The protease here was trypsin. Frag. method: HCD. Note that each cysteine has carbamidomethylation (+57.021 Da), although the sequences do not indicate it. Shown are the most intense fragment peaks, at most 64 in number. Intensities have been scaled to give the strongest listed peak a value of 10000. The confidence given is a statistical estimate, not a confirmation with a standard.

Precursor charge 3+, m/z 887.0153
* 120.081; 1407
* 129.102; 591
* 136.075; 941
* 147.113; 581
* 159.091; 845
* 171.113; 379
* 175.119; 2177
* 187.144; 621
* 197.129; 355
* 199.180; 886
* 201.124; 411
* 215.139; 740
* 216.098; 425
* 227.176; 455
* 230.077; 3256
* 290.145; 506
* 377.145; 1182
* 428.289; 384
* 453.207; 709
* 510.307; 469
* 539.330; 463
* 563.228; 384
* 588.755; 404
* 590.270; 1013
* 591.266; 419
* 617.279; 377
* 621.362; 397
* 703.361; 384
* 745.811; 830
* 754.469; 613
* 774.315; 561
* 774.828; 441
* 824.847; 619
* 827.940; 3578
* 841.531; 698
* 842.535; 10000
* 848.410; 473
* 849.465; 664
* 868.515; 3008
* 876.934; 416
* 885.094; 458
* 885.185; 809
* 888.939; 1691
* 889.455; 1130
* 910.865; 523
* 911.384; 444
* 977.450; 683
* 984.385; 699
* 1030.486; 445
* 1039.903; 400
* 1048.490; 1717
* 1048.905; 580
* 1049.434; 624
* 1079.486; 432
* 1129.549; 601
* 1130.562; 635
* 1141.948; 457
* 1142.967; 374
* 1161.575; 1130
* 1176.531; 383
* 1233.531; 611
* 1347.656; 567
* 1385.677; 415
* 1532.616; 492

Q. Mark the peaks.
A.
- 120.081: imm. F
- 136.075: imm. Y
- 159.091: imm. W
- 175.119: y1
- 230.077: b2
- 290.145: y2
- 377.145: b3
- 453.207: y3
- 563.228: b4
- 588.755: y9²⁺
- 590.270: y4
- 703.361: y5
- 745.811: y12²⁺
- 774.315: y13²⁺
- 824.847: y14²⁺
- 910.865: y16²⁺
- 984.385: y17²⁺
- 1039.903: y18-H2O²⁺
- 1048.905: y18²⁺
- 1141.948: y19²⁺
- 1233.531: y10

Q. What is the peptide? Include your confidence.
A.
1) DNFWEM(ox)GDTGPCGPCSEIHYDR 0.99

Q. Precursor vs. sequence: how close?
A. m/z (calc) = 887.0143; error = +1.2 ppm.

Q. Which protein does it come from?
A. Alanine--tRNA ligase, cytoplasmic (AARS1, P49588), residues 173 to 194.